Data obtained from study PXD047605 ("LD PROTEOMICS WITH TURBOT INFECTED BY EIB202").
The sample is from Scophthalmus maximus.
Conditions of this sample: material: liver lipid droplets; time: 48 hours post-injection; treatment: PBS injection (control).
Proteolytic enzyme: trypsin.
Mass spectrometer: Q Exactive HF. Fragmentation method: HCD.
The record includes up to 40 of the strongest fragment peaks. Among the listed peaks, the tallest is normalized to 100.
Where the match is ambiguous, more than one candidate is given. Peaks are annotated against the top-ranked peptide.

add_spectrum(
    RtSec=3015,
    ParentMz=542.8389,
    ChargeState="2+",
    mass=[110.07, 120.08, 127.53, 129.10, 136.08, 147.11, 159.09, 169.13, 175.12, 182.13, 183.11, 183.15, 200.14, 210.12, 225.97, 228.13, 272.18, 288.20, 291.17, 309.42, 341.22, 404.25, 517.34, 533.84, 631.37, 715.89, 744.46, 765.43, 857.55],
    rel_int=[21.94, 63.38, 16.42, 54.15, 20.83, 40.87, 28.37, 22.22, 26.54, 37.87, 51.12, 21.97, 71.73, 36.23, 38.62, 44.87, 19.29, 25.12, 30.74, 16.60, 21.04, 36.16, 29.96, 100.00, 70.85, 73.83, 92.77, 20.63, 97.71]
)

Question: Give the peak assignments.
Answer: precursor-H2O 2+ = 533.84 | y8 = 857.55 | y7 = 744.46 | a2 = 200.14 | y6 = 631.37 | y1-H2O = 129.10 | b2 = 228.13 | y1 = 147.11 | b2-H2O = 210.12 | y4 = 404.25 | y3 = 291.17 | y5 = 517.34 | b3 = 341.22

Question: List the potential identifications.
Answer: QVIINLLGSK
Match confidence: 99%